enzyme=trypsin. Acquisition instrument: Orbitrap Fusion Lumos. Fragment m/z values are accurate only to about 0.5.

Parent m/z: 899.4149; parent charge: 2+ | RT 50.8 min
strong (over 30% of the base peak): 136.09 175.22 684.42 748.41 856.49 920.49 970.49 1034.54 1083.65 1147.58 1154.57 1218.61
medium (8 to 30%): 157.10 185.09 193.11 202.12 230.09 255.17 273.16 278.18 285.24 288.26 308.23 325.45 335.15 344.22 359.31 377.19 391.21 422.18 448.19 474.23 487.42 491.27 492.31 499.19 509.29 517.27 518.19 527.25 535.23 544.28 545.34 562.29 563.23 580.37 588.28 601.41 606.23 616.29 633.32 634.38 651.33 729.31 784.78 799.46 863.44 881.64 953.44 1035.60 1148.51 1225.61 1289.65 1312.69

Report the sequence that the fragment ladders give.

From precursor m/z 899.4149 and charge 2+, the neutral mass comes to 1796.815 Da.

The y ladder begins at 19.018 (water plus a proton) and is read from the C-terminus:
y1 175.22: +156.20 = R
y2 288.26: +113.04 = L/I
y3 359.31: +71.05 = A
y4 487.42: +128.11 = K/Q
y5 601.41: +113.99 = N
y6 748.41: +147.00 = a gap consistent with F, or M(+15.99)
y7 863.44: +115.03 = D
y8 920.49: +57.05 = G
y9 1034.54: +114.05 = N
y10 1147.58: +113.04 = L/I
y11 1218.61: +71.03 = A
y12 1289.65: +71.04 = A
From the final y ion to the whole peptide (MH+): 508.17 = a stretch that the mass alone does not identify

Reading from the N-terminal end, the b series starts at a proton (1.007):
b ion 308.23: +307.22 = possibly C(+57.02) + F, or C(+57.02) + M(+15.99)
b ion 422.18: +113.95 = N
b ion 509.29: +87.11 = S
b ion 580.37: +71.08 = A
b ion 651.33: +70.96 = A

That gives [gap 307.22]NSAALNGD[gap 147.00]N(K/Q)ALR; these steps do not settle the rest. L = Leu or Ile.

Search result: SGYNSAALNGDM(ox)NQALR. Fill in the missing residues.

307.22: SGY, 307.117 by calculation
147.00: M(ox), 147.035 by calculation
Whole peptide: calculated 1796.811 Da, measured 1796.815.

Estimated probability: 99%
Annotation:
imm Y	136.09
y1-H2O	157.10
y1	175.22
y2	288.26
b3	308.23
y3	359.31
b4	422.18
y4	487.42
b5-H2O	491.27
b5	509.29
b6-H2O	562.29
b6	580.37
y5	601.41
b7-H2O	633.32
b7	651.33
y6	748.41
y7	863.44
y8	920.49
y9	1034.54
y9 13C	1035.60
y10	1147.58
y10 13C	1148.51
y11	1218.61
y12	1289.65